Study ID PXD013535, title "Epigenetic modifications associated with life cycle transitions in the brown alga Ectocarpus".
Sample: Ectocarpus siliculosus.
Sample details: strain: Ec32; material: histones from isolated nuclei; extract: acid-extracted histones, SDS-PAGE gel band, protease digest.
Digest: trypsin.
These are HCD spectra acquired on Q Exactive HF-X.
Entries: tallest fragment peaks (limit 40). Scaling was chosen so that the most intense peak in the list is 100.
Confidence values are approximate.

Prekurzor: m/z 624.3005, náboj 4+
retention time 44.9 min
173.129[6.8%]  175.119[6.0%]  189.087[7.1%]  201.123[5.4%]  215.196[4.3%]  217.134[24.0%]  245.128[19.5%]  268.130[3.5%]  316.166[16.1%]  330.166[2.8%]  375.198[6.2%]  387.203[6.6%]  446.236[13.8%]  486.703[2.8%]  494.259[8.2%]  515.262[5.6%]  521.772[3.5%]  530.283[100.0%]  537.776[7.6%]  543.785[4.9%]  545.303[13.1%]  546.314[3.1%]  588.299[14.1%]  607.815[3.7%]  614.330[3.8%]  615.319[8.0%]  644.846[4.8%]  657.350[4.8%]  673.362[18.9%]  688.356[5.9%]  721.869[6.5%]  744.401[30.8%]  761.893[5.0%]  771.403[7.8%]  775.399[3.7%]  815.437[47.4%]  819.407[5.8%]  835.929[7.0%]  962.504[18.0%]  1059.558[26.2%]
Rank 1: M[Oxidation]DSEKHIDFSITSPYGQGRPGR (prob. 90%)
Explained intensity: 12% | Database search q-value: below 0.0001 | Organism: Ectocarpus siliculosus | Measured neutral mass: 2493.173 Da
Peak assignments:
175.12  y1
494.26  y9++
537.78  y10++
588.30  y11++
644.85  y12++
688.36  y13++
761.89  y14++
819.41  y15++
486.70  b8++
Looks chimeric with: STPFAAQVAAER (2+, m/z 624.32): b2 189.09, y3 375.20, y4 446.24, y5 545.30, y6 673.36, y7 744.40, y8 815.44, y9 962.50, y10 1059.56